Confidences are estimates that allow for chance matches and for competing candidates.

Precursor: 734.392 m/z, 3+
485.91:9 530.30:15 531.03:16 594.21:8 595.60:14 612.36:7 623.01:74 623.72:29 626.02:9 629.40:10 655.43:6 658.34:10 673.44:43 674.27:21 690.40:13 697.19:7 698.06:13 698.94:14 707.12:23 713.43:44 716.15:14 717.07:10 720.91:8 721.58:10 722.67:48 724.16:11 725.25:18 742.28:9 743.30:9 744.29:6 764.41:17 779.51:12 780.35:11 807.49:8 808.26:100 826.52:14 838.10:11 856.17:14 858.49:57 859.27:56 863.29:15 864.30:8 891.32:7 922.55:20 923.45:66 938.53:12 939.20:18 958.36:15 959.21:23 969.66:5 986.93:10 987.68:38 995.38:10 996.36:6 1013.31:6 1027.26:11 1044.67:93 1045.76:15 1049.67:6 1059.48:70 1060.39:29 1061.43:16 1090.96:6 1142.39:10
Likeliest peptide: LN[Deamidated]GAETGVLTGKPVVM[Oxidation]NGSLAR (fair)
Labelled peaks: 808.26 y16(2+), 1044.67 y21(2+), 623.01 y12(2+), 1059.48 y10, 923.45 y18(2+), 858.49 y17(2+), 673.44 y13(2+), 1060.39 y10 13C, 725.25 b8-18, 764.41 y7, 863.29 y8, 530.30 y10(2+), 958.36 y19(2+), 779.51 y15(2+), 986.93 y20(2+), 1142.39 b12, 594.21 y11(2+), 864.30 y8 13C, 720.91 y14-18(2+), 969.66 b20-18(2+)

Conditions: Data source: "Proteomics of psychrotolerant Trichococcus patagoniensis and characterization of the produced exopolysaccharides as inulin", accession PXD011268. The sample was prepared from Trichococcus patagoniensis. Recorded for this sample: strain: DSM 18806T; material: cells; treatment: growth at 30 °C; extract: French press lysate, in-gel tryptic digest; fraction: gel slice b. Cleaved with trypsin. Fragmentation by CID; spectra measured on LTQ Orbitrap. The fragment scans are low resolution (about ±0.5 m/z).